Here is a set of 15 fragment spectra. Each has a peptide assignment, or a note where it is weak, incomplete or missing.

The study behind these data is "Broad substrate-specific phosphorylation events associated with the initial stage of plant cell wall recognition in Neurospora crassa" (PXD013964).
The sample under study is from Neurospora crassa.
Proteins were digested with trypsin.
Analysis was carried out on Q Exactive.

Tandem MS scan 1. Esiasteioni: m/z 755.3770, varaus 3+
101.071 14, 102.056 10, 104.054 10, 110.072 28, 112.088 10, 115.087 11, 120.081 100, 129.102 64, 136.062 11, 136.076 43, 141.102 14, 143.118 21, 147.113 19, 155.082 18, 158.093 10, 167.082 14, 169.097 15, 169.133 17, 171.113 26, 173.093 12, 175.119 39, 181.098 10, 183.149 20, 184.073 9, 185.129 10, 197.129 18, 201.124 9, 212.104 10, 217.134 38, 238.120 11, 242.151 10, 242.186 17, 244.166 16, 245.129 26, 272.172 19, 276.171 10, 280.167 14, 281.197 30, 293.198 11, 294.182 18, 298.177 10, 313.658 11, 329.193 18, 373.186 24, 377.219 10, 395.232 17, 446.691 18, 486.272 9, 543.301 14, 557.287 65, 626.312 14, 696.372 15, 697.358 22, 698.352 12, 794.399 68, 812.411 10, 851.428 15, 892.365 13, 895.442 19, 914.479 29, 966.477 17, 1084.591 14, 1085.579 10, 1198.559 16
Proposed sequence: no reliable match

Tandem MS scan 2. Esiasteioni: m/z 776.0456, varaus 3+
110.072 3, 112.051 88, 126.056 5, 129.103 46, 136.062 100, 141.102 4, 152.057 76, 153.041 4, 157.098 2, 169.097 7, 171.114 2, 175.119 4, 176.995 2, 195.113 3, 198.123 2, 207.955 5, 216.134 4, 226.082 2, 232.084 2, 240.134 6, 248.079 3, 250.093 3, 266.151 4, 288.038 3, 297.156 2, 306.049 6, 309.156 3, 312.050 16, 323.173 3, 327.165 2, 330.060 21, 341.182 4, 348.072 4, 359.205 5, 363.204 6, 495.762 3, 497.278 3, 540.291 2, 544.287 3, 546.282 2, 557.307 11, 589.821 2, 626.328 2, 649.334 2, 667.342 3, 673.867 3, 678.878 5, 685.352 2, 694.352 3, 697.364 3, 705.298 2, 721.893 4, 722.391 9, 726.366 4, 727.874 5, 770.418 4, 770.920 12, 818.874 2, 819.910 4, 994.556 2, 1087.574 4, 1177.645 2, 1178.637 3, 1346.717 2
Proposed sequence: no peptide assigned

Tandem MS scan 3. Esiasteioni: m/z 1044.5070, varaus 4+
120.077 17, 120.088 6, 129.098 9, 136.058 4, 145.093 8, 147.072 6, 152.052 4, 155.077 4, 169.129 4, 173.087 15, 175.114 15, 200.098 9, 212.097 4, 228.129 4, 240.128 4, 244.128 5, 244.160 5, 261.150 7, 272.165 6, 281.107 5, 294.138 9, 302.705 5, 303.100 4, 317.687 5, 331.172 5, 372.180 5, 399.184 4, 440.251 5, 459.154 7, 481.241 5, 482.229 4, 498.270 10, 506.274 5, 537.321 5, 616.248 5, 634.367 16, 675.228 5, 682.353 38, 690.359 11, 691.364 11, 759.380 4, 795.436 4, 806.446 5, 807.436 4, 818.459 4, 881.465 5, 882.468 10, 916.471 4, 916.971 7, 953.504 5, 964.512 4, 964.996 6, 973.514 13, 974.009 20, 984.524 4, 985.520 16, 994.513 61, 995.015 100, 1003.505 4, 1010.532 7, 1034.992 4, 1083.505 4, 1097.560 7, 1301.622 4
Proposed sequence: unassigned

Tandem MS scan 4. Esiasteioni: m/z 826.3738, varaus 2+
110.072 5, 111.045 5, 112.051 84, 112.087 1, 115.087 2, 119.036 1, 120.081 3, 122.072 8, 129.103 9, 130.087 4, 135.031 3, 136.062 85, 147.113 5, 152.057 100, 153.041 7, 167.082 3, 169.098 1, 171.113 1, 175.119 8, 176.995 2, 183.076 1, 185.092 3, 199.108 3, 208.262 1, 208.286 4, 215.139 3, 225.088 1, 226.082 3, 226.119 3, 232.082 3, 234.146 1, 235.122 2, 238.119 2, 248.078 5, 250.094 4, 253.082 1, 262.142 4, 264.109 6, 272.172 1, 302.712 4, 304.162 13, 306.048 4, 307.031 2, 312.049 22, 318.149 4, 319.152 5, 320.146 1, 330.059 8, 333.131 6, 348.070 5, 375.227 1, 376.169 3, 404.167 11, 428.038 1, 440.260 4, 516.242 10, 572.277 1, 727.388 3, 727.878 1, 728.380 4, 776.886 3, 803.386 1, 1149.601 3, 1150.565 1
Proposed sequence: none found

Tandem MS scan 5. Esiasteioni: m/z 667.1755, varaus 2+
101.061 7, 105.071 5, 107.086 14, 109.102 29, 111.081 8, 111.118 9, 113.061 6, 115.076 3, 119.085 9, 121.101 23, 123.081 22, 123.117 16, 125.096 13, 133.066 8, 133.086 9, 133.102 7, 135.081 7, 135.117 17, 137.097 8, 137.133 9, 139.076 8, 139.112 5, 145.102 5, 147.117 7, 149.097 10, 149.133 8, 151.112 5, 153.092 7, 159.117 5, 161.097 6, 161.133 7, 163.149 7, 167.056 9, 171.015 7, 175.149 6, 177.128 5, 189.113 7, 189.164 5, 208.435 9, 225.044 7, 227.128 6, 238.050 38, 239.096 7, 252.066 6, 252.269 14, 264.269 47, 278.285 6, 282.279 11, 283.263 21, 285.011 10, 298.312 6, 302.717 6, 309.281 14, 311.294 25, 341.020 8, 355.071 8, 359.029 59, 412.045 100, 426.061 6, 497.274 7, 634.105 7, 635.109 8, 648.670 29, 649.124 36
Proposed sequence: unassigned

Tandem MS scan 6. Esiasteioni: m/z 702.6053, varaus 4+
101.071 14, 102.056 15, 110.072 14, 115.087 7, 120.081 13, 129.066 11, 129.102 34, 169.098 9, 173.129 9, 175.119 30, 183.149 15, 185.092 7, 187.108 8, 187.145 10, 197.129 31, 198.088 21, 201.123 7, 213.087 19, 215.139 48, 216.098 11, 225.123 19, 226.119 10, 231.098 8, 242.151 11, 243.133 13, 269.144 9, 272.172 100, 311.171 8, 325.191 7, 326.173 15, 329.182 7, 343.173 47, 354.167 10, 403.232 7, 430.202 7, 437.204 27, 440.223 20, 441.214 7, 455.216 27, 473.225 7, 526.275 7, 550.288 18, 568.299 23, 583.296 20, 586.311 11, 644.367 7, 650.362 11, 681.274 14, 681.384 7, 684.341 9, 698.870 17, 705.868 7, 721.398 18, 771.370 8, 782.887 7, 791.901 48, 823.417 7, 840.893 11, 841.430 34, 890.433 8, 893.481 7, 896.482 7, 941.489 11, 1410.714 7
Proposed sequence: unassigned

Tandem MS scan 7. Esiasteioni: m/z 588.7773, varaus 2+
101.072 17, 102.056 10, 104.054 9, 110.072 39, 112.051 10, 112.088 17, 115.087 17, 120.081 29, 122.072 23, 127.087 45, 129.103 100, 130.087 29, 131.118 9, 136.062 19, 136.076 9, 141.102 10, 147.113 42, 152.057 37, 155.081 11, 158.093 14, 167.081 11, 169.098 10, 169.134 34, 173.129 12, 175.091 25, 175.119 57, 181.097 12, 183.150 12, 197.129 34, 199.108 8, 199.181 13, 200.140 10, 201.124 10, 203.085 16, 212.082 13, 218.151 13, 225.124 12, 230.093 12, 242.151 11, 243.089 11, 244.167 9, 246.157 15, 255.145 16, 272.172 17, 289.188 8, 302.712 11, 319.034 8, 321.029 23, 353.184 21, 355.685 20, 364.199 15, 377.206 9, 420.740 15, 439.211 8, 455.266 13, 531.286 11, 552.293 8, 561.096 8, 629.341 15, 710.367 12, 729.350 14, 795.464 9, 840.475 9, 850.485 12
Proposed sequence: unassigned

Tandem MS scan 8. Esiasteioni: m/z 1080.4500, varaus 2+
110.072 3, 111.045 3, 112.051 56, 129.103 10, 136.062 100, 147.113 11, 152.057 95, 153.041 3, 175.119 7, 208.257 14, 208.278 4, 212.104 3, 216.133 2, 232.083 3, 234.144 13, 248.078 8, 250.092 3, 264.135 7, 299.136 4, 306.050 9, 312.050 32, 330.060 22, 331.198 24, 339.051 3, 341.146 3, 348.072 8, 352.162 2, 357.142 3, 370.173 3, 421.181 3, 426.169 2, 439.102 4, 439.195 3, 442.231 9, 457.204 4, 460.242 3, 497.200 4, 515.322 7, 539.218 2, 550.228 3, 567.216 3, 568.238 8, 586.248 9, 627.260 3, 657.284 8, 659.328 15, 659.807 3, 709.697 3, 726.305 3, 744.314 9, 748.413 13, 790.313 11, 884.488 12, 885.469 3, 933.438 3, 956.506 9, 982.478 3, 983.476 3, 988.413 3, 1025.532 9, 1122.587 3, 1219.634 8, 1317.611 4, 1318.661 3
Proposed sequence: unknown

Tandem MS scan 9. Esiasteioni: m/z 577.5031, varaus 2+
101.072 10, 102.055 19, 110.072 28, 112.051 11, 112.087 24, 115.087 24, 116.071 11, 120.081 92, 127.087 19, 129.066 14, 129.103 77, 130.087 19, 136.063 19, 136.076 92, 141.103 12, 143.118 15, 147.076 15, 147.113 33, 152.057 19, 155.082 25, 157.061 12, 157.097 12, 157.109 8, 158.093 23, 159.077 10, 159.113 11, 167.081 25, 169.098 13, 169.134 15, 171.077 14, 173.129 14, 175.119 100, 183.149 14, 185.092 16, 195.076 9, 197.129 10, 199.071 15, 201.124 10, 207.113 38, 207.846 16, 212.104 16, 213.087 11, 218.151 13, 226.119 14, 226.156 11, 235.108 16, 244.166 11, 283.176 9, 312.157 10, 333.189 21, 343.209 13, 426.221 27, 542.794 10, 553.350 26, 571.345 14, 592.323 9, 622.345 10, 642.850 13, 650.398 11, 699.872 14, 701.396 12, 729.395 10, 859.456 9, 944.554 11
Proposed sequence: no reliable match

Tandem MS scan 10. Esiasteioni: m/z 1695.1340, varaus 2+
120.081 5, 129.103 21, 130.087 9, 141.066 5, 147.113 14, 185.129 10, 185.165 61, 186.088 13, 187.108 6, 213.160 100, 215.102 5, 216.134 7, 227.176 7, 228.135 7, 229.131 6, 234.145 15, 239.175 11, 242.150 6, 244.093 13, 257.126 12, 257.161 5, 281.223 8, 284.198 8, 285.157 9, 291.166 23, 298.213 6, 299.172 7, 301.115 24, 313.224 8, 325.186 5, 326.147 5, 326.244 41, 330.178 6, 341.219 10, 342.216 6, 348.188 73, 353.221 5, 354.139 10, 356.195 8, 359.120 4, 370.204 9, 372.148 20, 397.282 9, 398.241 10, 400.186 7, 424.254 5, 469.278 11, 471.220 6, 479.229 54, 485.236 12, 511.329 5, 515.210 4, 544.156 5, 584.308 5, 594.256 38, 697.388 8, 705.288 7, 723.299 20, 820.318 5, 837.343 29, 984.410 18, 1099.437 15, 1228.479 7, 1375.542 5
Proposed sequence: none found

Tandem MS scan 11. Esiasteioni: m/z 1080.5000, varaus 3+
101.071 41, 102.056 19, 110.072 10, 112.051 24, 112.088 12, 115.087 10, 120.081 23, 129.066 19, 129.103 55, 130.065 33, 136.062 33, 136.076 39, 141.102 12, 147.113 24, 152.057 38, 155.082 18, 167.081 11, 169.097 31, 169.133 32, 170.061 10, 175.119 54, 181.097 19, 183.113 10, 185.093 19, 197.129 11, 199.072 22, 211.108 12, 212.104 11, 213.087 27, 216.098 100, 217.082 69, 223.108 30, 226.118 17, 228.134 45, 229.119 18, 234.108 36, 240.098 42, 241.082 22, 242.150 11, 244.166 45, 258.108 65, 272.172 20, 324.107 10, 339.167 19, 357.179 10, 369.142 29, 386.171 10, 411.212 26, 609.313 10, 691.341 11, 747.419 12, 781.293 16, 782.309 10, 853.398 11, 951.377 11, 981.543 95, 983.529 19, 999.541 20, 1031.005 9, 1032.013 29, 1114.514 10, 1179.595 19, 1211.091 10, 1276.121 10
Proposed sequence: no peptide assigned

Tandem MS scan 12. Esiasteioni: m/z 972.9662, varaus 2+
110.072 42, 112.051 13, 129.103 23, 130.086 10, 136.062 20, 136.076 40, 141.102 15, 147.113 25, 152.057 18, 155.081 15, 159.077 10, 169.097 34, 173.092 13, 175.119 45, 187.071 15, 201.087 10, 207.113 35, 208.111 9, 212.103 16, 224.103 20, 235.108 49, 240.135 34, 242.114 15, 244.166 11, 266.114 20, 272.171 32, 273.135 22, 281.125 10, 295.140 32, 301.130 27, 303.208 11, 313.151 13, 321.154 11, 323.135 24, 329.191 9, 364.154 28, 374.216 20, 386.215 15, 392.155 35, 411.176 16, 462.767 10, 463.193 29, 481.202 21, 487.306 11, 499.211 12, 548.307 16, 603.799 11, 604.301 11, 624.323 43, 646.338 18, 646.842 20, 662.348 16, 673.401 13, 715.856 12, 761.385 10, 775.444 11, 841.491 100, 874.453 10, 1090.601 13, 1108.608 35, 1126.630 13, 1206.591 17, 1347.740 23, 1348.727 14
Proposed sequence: no reliable match

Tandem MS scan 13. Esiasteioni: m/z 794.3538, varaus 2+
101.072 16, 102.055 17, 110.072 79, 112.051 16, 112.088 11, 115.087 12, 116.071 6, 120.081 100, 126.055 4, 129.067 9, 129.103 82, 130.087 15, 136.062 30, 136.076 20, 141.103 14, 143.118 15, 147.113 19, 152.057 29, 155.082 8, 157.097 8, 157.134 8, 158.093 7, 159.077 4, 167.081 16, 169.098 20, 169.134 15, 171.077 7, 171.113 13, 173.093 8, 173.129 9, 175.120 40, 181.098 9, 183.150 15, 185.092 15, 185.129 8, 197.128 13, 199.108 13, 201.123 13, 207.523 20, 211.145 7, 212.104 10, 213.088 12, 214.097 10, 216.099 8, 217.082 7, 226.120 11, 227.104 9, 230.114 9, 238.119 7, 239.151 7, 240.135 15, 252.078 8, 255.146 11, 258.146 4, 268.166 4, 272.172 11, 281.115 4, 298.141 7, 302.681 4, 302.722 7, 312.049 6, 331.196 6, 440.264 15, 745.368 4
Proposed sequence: no reliable match

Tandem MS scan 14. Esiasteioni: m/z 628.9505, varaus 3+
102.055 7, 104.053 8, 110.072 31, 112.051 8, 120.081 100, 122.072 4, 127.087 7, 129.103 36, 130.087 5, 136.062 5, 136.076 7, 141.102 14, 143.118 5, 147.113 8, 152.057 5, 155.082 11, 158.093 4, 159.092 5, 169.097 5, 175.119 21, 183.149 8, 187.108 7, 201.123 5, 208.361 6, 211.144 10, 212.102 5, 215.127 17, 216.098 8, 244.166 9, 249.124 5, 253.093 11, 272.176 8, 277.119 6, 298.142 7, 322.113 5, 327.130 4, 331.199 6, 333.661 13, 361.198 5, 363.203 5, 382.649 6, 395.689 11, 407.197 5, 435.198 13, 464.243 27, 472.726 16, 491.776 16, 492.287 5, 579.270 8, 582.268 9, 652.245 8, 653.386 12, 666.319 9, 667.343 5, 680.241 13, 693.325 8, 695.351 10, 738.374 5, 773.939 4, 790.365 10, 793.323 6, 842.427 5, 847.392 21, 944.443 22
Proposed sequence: unknown

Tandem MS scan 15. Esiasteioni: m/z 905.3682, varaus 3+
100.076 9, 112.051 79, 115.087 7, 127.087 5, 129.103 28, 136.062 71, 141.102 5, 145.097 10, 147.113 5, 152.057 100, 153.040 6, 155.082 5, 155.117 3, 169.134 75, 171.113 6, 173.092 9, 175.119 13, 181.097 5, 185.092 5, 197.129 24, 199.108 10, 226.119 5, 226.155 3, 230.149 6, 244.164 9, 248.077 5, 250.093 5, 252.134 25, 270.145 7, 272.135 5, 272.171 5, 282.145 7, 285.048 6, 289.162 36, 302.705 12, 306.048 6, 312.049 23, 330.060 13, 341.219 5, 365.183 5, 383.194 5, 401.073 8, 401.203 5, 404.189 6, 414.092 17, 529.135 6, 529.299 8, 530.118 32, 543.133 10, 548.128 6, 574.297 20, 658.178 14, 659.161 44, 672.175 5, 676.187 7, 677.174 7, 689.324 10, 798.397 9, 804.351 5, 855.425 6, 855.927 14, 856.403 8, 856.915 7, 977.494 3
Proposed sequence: not identified